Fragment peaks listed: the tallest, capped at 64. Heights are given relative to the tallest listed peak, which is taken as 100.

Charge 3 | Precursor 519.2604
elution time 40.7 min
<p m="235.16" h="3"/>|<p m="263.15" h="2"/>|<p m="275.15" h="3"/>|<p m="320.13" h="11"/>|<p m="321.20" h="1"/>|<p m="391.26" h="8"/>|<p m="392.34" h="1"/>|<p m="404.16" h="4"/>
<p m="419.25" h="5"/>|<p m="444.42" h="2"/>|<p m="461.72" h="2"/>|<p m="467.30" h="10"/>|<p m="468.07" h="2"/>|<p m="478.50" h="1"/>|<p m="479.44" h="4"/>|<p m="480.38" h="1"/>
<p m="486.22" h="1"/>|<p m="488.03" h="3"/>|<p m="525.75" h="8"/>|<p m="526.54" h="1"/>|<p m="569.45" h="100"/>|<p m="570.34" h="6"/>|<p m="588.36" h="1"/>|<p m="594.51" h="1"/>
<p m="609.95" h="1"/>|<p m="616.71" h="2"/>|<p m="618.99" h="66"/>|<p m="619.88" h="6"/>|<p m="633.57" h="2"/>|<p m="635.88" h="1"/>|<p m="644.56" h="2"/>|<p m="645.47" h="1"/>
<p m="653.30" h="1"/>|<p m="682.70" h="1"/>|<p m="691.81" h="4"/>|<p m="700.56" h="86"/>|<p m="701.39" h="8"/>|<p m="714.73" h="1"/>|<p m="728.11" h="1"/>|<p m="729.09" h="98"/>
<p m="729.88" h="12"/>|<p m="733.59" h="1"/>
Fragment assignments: b3 320.13; y3-NH3 or a4 391.26; b4 419.25; y12(3+) 467.30; y4 479.44; y4 isotope 480.38; y9(2+) 525.75; y10(2+) 569.45; y11(2+) 618.99; y12(2+) 700.56; y13(2+) 729.09
Peptide call: VGYVSGWGRN(deam)ANFK 0.50; or VGYVSGWGRNAN(deam)FK 0.40
The fragments leave the site open.
From protein: Haptoglobin (HP, P00738)
Organism: Homo sapiens
Observed mass: 1554.759 Da

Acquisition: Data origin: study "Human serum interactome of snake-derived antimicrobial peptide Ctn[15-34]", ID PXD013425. The specimen is from Homo sapiens. Digest: trypsin. Recorded with CID fragmentation (instrument: LTQ Orbitrap Velos). Low-resolution MS/MS; allow 0.5 m/z on fragment masses.